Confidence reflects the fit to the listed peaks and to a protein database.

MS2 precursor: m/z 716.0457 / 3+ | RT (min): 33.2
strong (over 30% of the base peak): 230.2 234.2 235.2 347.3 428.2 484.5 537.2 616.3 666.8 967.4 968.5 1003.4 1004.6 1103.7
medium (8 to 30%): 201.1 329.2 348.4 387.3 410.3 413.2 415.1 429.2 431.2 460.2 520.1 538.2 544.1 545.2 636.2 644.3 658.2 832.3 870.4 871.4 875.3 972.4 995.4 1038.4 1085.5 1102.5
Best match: KMTALESAYIAPPHVPHGAR
Estimated confidence: fairly confident
PTMs: none
Formula: C96H152N28O26S
Monoisotopic mass: 2145.1153 Da
Share of listed intensity explained: 37%
Backbone bonds with an ion: 8 of 19
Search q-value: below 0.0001
Neutral mass: 2145.115 Da
Order not fixed by the main ion series: K1-A8, P16-R20
What each peak is: y5 at 537.2; y6 at 636.2; y7++ at 387.3; y8 at 870.4; y9 at 967.4; y9++ at 484.5; y10 at 1038.4; y10+++ at 347.3; b8 at 832.3; b9 at 995.4; b4-NH3 at 415.1; y10++ or y5-NH3 at 520.1; y12++ or b19+++ at 658.2; y5 iso1 at 538.2; y9 iso1 at 968.5

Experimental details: Organism: Bacillus subtilis subsp. subtilis NCIB 3610 = ATCC 6051 = DSM 10. Experimental condition: strain: NCIB 3610; material: pellicle biofilm cells; time: 28 h. Protein digestion was performed with trypsin. Fragmentation | HCD. Fragment m/z values are accurate only to about 0.5.